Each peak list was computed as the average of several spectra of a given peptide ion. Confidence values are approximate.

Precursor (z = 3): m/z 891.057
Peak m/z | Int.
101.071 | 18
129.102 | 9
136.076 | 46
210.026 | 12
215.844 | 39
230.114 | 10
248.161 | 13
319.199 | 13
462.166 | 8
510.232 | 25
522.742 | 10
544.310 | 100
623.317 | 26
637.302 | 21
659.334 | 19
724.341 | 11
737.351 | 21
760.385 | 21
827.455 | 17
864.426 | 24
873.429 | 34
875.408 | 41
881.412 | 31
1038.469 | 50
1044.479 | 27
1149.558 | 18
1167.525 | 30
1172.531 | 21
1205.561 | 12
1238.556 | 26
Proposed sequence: DTGHVINSGYQTC(+57.02)AEYDTDPQATK
P(correct): 99%
Monoisotopic mass: 2670.1504 Da; Cleavages seen: 16 of 23
Explained peaks: 101.071 [immonium Q], 129.102 [y1-H2O], 136.076 [immonium Y], 230.114 [int QT], 248.161 [y2], 319.199 [y3], 462.166 [int TC(+57.02)AE], 510.232 [b5], 522.742 [b10²⁺], 544.310 [y5], 623.317 [b6], 637.302 [b12²⁺], 659.334 [y6], 737.351 [b7], 760.385 [y7], 875.408 [y8], 881.412 [b9], 1038.469 [y9], 1044.479 [b10], 1167.525 [y10], 1172.531 [b11], 1238.556 [y11]

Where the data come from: Sample organism: Escherichia coli. How were the ions fragmented? By HCD.